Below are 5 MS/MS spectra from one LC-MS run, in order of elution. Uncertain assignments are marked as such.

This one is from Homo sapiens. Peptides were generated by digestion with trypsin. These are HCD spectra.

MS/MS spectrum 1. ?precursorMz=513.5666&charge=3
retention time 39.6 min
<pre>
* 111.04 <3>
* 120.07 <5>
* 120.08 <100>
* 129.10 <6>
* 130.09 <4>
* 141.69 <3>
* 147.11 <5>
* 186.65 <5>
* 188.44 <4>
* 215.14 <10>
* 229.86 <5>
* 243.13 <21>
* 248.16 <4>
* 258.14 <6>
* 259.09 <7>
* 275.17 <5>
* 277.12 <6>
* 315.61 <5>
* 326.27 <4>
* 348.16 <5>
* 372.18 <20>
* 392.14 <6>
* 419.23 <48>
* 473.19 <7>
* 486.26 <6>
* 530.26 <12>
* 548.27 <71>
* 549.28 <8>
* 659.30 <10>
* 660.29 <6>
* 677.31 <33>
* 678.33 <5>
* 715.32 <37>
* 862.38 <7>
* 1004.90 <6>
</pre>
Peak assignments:
mz,ion
120.08,Imm-F
548.27,y5
419.23,y4
715.32,b6
677.31,y6
243.13,b2
372.18,b3
530.26,y5-H2O
659.30,y6-H2O
215.14,a2
862.38,b7
473.19,int(ELDD)
259.09,int(EE)
660.29,y6-NH3
277.12,int(FE)
129.10,y1-H2O
258.14,y2-NH3
392.14,int(DFE)
147.11,y1
275.17,y2
130.09,y1-NH3
Sequence: LEELDDFEEGSQK [confident, 99%]
Elemental formula: C65H99N15O28 | Cleavages seen: 8 of 12 | Observed mass: 1537.678 Da | Order not fixed by the main ion series: L1-E2, L4-D6, G10-S11

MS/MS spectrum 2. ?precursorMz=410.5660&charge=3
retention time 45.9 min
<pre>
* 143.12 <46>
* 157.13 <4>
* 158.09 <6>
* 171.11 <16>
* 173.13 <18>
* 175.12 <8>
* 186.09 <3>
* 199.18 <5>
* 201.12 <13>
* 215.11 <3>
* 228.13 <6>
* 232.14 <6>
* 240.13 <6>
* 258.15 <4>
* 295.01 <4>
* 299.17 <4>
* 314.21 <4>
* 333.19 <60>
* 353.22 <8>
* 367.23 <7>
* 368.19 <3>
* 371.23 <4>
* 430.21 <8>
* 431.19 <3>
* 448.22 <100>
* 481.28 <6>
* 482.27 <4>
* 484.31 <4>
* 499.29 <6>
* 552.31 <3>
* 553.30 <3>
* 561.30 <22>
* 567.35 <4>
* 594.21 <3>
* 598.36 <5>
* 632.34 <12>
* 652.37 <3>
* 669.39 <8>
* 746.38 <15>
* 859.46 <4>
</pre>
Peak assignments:
mz,ion
448.22,y4
333.19,y3
143.12,a2
561.30,y5
173.13,int(SL-CO)
171.11,b2
746.38,y7
201.12,int(SL)
632.34,y6
669.39,b7
353.22,b4-H2O
175.12,y1
430.21,y4-H2O
158.09,y1-NH3
240.13,b3-H2O
232.14,y2
228.13,int(IN)
598.36,b6
299.17,int(INA)
371.23,b4
484.31,b5
859.46,y8
258.15,b3
314.21,int(SLI)
652.37,b7-NH3
431.19,y4-NH3
186.09,int(NA)
215.11,y2-NH3
Sequence: AVSLINAIDTGR [confident, 99%]
Elemental formula: C52H92N16O18 | Cleavages seen: 10 of 11 | Observed mass: 1228.676 Da | Order not fixed by the main ion series: A1-V2

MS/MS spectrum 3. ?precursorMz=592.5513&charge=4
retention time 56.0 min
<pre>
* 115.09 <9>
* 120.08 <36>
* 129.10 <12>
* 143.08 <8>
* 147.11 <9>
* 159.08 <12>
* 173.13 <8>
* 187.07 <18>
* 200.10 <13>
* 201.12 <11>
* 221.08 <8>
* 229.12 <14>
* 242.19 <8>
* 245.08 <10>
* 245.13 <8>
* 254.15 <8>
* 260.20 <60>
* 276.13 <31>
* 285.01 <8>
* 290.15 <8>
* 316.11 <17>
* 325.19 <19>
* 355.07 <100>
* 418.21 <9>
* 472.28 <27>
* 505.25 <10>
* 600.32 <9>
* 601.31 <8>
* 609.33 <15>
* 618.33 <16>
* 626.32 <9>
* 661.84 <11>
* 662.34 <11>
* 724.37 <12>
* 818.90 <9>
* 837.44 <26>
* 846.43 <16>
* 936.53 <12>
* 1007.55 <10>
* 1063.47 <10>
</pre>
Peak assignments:
mz,ion
260.20,y2
120.08,Imm-F
276.13,int(FQ)
472.28,y4
837.44,y7
187.07,int(DA)
316.11,int(ADE)
618.33,b6
846.43,b8
609.33,y5
229.12,int(LD)
200.10,int(AQ)
936.53,y8
129.10,y1-H2O
724.37,y6
159.08,int(DA-CO)
201.12,int(SL)
662.34,y12 2+ isotope
661.84,y12 2+
245.08,int(DE)
505.25,b5
1007.55,y9
626.32,y11 2+
600.32,b6-H2O
418.21,b4
818.90,y15 2+
147.11,y1
115.09,a2
290.15,b3
173.13,int(SL-CO)
242.19,y2-H2O
143.08,b2
Sequence: AAFQSLLDAQADEAVLDHPDLK [confident, 99%]
Elemental formula: C104H163N27O36 | Cleavages seen: 17 of 21 | Observed mass: 2366.176 Da | Order not fixed by the main ion series: A9-Q10, D12-E13, P19-D20

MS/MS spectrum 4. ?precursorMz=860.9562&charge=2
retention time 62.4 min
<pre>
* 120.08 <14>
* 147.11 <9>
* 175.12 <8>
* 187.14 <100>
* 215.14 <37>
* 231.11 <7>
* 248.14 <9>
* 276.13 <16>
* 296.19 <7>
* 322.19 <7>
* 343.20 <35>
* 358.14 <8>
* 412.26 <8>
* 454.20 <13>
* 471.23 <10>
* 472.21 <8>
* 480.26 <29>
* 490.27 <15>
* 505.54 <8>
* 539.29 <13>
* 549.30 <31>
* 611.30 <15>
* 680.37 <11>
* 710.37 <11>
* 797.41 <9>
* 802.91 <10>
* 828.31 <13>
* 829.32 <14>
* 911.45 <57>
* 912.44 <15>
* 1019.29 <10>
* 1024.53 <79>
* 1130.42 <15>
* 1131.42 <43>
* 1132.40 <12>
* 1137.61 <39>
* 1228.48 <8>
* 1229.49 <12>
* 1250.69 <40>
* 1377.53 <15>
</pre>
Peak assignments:
mz,ion
1024.53,y9
911.45,y8
1250.69,y11
1137.61,y10
480.26,y4
611.30,y5
120.08,Imm-F
454.20,b5-NH3
710.37,y6
680.37,b7-NH3
471.23,b5
797.41,y7
358.14,int(GN(deam)NA)
412.26,int(NALL)
175.12,y1
322.19,y2
Sequence: LGN(deam)NALLLNSVMSAFR [leaning, 80%]; or LGNN(deam)ALLLNSVMSAFR [doubtful, 15%]
Same sequence; the site is what is uncertain.
Observed mass: 1719.898 Da

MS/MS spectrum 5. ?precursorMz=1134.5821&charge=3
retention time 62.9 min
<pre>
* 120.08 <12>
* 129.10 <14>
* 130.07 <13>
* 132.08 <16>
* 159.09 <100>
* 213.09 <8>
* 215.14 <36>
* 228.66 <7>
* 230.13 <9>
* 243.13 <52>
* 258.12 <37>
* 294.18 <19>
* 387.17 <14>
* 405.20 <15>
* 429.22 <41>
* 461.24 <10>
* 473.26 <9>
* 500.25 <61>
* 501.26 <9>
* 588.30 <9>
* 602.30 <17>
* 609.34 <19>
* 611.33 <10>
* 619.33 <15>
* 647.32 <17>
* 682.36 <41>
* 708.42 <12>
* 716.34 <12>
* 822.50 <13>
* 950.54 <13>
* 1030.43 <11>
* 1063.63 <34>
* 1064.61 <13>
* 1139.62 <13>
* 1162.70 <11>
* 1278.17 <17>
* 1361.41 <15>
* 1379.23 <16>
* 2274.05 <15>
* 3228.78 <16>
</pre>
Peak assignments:
mz,ion
159.09,Imm-W
500.25,b4
243.13,b2
429.22,b3
258.12,int(WA)
215.14,a2
1063.63,y9
609.34,y5
294.18,y2
647.32,b5
1278.17,y23 2+
619.33,a5
405.20,int(WAF)
129.10,y1-H2O
387.17,int(EWA)
950.54,y8
716.34,b6-H2O
708.42,y6
120.08,Imm-F
1162.70,y10
230.13,int(WA-CO)
Sequence: LEWAFSLYDVDGNGTISKNEVLEIVMAIFK [fairly confident, 90%]
Elemental formula: C157H241N35O47S | Cleavages seen: 11 of 29 | Observed mass: 3400.724 Da | Order not fixed by the main ion series: L1-E2, S6-L7, Y8-E20, E23-I24, M26-I28, F29-K30